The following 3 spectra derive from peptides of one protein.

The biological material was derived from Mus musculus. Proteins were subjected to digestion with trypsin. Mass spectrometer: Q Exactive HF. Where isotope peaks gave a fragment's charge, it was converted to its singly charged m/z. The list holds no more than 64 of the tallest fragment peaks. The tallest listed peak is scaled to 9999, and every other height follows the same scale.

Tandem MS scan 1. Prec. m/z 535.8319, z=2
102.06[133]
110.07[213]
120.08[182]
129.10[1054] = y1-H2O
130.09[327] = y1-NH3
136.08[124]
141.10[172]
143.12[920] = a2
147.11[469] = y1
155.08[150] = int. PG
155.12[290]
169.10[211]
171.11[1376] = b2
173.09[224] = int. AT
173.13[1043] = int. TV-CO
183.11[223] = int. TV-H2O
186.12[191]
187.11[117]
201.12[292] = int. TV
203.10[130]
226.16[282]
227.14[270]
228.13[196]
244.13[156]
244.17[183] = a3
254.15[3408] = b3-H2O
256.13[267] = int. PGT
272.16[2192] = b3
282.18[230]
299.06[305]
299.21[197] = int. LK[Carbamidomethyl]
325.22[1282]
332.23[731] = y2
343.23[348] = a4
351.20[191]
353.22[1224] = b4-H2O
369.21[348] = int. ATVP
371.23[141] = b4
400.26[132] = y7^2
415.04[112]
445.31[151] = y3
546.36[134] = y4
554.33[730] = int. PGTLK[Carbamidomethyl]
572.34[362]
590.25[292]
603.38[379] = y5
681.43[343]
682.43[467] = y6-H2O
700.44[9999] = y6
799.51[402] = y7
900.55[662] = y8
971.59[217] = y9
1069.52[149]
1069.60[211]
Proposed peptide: VATVPGTLK[Carbamidomethyl]K (90%)

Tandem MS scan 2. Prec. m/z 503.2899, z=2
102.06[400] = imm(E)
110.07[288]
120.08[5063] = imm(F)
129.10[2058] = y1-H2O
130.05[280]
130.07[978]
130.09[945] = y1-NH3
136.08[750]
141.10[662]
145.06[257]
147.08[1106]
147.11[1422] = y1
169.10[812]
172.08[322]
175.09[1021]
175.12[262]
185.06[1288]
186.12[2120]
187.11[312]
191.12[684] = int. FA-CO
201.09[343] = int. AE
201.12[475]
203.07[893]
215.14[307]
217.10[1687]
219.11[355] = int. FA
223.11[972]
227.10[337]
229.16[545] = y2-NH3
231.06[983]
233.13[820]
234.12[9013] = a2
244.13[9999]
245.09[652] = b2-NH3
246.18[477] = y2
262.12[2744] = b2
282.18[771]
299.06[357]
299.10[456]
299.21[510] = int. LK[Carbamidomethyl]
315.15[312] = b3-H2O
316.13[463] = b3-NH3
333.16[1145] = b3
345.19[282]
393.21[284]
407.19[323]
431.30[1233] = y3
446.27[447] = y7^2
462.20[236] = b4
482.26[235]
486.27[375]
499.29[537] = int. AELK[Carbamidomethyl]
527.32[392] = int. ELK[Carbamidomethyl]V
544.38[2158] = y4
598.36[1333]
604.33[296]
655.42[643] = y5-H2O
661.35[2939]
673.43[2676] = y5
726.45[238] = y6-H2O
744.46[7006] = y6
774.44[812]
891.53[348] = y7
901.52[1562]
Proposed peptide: NFAELK[Carbamidomethyl]VK (90%)

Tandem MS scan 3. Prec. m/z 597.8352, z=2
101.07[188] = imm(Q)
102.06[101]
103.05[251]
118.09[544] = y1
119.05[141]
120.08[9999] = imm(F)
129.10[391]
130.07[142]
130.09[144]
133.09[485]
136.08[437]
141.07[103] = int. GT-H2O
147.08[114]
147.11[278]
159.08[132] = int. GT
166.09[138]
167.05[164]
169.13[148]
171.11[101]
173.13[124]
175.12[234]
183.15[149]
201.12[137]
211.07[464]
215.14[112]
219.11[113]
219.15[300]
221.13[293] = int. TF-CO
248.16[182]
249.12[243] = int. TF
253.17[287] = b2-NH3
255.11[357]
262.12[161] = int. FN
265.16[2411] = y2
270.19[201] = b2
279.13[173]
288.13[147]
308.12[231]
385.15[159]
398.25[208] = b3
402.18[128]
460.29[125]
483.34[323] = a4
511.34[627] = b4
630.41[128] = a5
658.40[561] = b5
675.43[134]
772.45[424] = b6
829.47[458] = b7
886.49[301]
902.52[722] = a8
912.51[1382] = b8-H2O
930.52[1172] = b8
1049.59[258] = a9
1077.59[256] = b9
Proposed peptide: LRQIFNGTFV (99%)

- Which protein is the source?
  Large ribosomal subunit protein uL30 (Rpl7, P14148).

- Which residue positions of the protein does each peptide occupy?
  VATVPGTLKK (11-20), NFAELKVK (46-53), LRQIFNGTFV (136-145).

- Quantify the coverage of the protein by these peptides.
  The coverage comes to 28 of 270 residues, or 10%.